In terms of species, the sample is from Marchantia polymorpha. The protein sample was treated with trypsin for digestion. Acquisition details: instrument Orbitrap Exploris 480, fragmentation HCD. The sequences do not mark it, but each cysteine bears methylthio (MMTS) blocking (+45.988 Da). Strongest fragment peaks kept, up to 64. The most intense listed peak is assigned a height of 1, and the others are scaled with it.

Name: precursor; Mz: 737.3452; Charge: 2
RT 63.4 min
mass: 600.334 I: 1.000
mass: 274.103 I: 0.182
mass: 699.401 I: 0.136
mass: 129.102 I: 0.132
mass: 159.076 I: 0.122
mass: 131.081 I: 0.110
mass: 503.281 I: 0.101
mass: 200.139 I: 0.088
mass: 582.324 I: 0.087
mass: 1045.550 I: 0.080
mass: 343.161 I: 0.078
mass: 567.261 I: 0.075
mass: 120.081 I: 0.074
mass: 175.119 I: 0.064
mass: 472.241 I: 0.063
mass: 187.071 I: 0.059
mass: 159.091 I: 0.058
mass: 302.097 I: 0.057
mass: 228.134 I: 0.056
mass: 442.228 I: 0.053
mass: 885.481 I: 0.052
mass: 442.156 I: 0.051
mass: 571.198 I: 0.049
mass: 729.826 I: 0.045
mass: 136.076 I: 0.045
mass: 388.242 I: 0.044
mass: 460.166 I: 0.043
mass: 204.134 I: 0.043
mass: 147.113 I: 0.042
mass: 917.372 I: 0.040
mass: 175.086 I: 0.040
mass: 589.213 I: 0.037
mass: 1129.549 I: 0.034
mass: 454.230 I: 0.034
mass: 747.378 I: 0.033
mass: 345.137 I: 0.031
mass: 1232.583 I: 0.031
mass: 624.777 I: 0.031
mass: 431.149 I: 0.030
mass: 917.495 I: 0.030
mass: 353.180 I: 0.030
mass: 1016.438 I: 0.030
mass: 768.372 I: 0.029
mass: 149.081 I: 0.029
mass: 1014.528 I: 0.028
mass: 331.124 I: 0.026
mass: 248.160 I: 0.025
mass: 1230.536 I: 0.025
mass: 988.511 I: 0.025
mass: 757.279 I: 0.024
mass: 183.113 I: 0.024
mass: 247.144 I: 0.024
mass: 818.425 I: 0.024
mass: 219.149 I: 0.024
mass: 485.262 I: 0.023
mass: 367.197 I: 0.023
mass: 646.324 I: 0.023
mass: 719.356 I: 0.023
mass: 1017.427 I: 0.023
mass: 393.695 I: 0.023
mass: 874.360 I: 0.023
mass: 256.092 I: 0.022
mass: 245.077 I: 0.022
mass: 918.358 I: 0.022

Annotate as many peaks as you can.
y1 (147.113); y2 (248.160); y5 (503.281); y6 (600.334); y7 (699.401); y8 (885.481); y9 (1014.528); y10 (1129.549); b2 (159.076); b3 (274.103); b4 (345.137); b5 (460.166); b6 (589.213); b8 (874.360); y1-18 (129.102); y6-18 (582.324); b3-18 (256.092); b5-18 (442.156); b6-18 (571.198); b7-18 (757.279); a2 (131.081); AD internal (187.071); DE internal (245.077); DAD internal (302.097); PPSA internal (353.180); PPSAT internal (454.230); imm(W) (159.091)

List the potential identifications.
SADADEWVPPSATK
P(correct): 0.99
Next best: n/a

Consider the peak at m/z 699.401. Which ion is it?
m/z: 699.401 | Ion: y7 | Description: the last 7 residues (VPPSATK), charge 1+